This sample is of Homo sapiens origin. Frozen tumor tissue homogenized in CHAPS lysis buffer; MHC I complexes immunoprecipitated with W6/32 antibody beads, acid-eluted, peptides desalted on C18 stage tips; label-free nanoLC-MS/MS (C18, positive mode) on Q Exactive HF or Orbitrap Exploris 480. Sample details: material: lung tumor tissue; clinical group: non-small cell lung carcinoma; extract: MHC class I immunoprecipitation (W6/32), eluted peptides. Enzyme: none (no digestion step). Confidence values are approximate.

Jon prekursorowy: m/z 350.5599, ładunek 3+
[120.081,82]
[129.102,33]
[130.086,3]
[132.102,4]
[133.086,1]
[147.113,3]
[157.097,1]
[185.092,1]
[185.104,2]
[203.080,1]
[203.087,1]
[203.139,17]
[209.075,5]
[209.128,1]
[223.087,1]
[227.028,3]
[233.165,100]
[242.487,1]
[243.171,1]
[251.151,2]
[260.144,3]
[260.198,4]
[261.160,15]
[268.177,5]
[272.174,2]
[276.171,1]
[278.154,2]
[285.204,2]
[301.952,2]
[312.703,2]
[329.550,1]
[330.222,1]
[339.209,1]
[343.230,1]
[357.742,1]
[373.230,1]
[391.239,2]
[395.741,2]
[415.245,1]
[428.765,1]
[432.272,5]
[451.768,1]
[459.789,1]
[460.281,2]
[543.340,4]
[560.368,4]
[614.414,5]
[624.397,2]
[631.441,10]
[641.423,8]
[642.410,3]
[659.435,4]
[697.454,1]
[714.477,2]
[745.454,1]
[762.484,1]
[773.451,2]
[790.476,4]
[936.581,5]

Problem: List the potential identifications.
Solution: KRFKVMKI - 99%

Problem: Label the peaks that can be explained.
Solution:
m/z 120.081: imm. F
m/z 132.102: y1
m/z 243.171: y2-NH3
m/z 260.198: y2
m/z 268.177: b2-NH3
m/z 272.174: b4-NH3++
m/z 285.204: b2
m/z 330.222: b5++
m/z 391.239: y3
m/z 395.741: b6++
m/z 415.245: b3-NH3
m/z 432.272: b3
m/z 459.789: b7++
m/z 543.340: b4-NH3
m/z 560.368: b4
m/z 631.441: a5
m/z 641.423: b5-H2O
m/z 642.410: b5-NH3
m/z 659.435: b5
m/z 762.484: a6
m/z 773.451: b6-NH3
m/z 790.476: b6